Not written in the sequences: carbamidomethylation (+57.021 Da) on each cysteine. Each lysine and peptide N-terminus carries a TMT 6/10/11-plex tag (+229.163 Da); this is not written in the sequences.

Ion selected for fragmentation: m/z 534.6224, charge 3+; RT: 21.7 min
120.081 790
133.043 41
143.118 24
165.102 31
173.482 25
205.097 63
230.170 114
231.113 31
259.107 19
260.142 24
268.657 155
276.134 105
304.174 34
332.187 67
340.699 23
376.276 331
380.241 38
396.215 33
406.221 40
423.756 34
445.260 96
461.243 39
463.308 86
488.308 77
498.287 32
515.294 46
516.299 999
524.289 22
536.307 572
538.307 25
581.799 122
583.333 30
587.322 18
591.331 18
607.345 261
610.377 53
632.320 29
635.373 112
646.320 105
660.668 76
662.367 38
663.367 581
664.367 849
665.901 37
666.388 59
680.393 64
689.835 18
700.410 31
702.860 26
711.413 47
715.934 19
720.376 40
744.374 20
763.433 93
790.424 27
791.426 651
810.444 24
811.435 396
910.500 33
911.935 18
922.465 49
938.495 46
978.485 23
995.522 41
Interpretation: GGTAFQFGACK
Match confidence: 99%
Monoisotopic mass: 1600.8437 Da
Error: +1.0 ppm
Intensity explained: 81%
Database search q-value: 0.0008
Source protein: Peptidase C14 caspase domain-containing protein (CHLRE_12g517451v5, A0A2K3D3W9)
Neutral mass: 1600.845 Da
Order not shown by the fragments: G1-T3
Peaks accounted for: 120.081: imm. F; 133.043: imm. C(cam); 205.097: FG internal; 230.170: whole tag; 260.142: y2-NH3^2; 268.657: y2^2; 276.134: FQ internal; 304.174: y3^2; 376.276: y1; 406.221: y5^2; 445.260: b3; 498.287: b4-H2O; 516.299: b4; 536.307: y2; 607.345: y3; 635.373: a5; 663.367: b5; 664.367: y4; 763.433: a6; 791.426: b6; 811.435: y5; 910.500: a7; 922.465: y6-NH3; 938.495: b7; 978.485: b8-NH3; 995.522: b8

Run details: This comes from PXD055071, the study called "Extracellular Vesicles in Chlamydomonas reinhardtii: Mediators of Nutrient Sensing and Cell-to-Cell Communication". This one is from Chlamydomonas reinhardtii. Sample conditions: material: extracellular vesicles from culture medium. The proteins were cleaved with trypsin. Peptides were fragmented with HCD and the spectra were recorded on Orbitrap Fusion.